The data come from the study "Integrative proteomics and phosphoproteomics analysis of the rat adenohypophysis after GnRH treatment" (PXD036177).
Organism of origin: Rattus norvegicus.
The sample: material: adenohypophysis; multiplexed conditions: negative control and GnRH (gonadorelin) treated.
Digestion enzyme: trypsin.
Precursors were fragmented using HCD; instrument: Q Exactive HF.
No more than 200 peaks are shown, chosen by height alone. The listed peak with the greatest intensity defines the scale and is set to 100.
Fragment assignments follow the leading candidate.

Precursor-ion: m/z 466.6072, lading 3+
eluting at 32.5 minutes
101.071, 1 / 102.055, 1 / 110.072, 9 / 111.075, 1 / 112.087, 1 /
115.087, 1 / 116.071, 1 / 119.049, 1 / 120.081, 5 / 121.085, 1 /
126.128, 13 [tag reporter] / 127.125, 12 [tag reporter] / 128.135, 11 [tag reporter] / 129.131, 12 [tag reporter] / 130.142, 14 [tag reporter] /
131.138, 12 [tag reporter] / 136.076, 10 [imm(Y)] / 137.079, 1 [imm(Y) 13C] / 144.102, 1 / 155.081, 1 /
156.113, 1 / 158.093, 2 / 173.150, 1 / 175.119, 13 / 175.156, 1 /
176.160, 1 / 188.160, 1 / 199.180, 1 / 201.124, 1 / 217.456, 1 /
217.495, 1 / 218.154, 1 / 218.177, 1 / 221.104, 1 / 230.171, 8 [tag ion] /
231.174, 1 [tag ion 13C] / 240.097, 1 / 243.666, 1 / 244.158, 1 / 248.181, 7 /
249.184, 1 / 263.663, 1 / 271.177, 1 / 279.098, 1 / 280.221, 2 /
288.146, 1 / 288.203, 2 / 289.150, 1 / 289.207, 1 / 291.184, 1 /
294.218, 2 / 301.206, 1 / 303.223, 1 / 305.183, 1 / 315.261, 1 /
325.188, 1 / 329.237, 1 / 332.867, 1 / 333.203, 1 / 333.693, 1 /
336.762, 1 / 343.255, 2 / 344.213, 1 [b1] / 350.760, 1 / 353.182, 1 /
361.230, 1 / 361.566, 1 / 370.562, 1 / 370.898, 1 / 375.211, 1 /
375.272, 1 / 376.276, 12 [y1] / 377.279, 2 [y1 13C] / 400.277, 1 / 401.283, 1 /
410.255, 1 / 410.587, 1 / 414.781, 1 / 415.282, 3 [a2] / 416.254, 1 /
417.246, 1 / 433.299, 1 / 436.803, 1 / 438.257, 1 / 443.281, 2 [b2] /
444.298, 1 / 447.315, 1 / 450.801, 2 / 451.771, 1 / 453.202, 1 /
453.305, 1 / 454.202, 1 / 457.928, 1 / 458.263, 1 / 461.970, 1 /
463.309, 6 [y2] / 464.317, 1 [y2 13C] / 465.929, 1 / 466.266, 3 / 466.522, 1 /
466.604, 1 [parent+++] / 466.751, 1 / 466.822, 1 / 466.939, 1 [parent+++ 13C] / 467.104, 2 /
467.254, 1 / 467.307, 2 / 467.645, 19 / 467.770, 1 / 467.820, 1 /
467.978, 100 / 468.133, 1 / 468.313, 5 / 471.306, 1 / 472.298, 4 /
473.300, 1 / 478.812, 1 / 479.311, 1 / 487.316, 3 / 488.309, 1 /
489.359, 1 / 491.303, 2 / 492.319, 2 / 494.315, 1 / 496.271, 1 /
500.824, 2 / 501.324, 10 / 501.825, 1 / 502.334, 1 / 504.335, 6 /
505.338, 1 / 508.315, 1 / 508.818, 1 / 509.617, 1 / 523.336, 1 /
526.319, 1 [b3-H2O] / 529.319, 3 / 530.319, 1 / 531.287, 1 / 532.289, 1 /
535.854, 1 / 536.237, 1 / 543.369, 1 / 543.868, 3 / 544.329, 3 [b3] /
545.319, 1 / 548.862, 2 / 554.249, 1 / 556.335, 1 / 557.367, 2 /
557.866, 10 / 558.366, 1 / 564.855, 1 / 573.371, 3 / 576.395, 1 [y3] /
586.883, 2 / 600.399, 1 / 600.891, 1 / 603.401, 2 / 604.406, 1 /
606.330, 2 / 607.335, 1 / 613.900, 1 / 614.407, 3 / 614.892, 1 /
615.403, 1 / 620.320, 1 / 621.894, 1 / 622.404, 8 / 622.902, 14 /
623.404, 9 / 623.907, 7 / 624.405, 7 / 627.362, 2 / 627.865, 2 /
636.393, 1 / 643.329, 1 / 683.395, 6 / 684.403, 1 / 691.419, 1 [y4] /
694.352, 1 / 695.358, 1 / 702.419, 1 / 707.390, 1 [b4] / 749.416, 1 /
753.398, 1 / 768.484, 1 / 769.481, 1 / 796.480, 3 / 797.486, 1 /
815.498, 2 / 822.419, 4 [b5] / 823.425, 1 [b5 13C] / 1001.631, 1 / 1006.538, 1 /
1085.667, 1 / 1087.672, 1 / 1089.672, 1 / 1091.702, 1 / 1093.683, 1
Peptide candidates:
- (+229.16)-NVTYDLSK(+229.16) [99%]
Modified residues: a TMT 6/10/11-plex tag on the N-terminus and a TMT 6/10/11-plex tag on K8
Molecular formula: C57[13C]8H106N12[15N]2O19
Monoisotopic mass: 1396.7968 Da
Precursor mass error: +2.1 ppm
Bond coverage: 7 of 7
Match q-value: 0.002